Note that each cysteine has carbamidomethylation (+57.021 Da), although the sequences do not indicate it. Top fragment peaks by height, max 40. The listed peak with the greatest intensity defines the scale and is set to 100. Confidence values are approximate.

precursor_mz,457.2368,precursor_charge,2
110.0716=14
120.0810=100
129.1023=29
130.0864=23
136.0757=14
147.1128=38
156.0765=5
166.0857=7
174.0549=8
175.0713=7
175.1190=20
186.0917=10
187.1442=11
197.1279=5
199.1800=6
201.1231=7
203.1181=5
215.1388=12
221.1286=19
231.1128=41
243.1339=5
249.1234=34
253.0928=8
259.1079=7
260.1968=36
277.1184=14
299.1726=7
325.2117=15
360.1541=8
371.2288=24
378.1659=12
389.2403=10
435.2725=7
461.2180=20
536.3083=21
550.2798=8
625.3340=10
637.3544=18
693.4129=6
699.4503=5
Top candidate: EFTFELK [98%]
Modifications: none
Molecular formula: C44H64N8O13
Calculated monoisotopic mass: 912.4593 Da
Precursor error: -0.3 ppm
Cleavages seen: 5 of 6
Taxon: Spodoptera frugiperda
Precursor neutral mass: 912.459 Da
Peak annotations: 147.1128 y1, 260.1968 y2, 389.2403 y3, 536.3083 y4, 637.3544 y5, 277.1184 b2, 378.1659 b3, 129.1023 y1-H2O, 130.0864 y1-NH3, 371.2288 y3-H2O, 259.1079 b2-H2O, 360.1541 b3-H2O, 249.1234 a2, 215.1388 int(EL-CO), 243.1339 int(EL), 120.0810 F immonium

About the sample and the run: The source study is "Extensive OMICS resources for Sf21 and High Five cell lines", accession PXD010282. Organisms in this study: Spodoptera frugiperda and Trichoplusia ni. The sample was digested using trypsin. Peaks come from MaxQuant's processed lists, in which most multiply charged fragments are given as 1+.